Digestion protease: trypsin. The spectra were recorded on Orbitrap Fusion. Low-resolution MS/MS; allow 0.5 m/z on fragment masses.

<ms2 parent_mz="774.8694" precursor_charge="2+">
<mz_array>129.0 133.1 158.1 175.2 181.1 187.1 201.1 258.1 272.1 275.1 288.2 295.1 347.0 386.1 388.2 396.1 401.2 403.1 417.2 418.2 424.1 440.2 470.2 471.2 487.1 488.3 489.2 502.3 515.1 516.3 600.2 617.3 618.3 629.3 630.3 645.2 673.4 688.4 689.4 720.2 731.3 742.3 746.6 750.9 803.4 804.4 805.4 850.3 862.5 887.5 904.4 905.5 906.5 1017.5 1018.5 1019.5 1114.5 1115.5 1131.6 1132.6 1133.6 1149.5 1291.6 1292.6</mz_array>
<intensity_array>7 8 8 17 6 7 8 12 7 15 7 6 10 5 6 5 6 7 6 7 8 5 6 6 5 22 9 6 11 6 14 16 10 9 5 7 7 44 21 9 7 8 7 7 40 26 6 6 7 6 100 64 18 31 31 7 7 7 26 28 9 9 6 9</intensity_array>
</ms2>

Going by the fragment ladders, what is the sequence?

The precursor is at m/z 774.8694, its charge is 2+, and its neutral mass is 1547.724 Da.

The y ladder begins at 19.018 (water plus a proton) and is read from the C-terminus:
y1 175.2: +156.2 = R
y2 288.2: +113.0 = L/I
y3 401.2: +113.0 = L/I
y4 488.3: +87.1 = S
y5 617.3: +129.0 = E
y6 688.4: +71.1 = A
y7 803.4: +115.0 = D
y8 904.4: +101.0 = T
y9 1017.5: +113.1 = L/I
y10 1131.6: +114.1 = N
y11 1291.6: +160.0 = C(+57.02)
How far from the last y ion to MH+? 257.1 = a gap that may be A + W, or C(+57.02) + P, or E + K/Q, or R + T (this step gives no order)

The b series is read from the N-terminus and starts from a proton (1.007):
b? 129.0: +128.0 = a gap that may be K/Q, or A + G (this step gives no order)
b? 258.1: +129.1 = E
b? 418.2: +160.1 = C(+57.02)
b? 645.2: +227.0 = a gap that may be A + R, or K/Q + V, or L/I + N (this step gives no order)

These singly charged ions give only part of the sequence: (128.0 Da)EC[Carbamidomethyl]NLTDAESLLR. Mass does not tell L from I, so L stands for either.

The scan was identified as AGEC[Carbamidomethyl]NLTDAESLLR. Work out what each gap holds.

- AG: calculated 128.059, observed 128.0
Whole peptide: calculated 1547.725 Da, measured 1547.724.

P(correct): 99%
Fragment assignments:
b2: 129.0
y1-NH3: 158.1
y1: 175.2
b3: 258.1
y2: 288.2
y3: 401.2
b4: 418.2
y4-H2O: 470.2
y4-NH3: 471.2
y4: 488.3
y4 iso1: 489.2
b5-NH3: 515.1
y5: 617.3
b6: 645.2
y6: 688.4
y6 iso1: 689.4
y7: 803.4
y7 iso1: 804.4
y8-NH3: 887.5
y8: 904.4
y8 iso1: 905.5
y9: 1017.5
y10-NH3: 1114.5
y10-NH3 iso1: 1115.5
y10: 1131.6
y11: 1291.6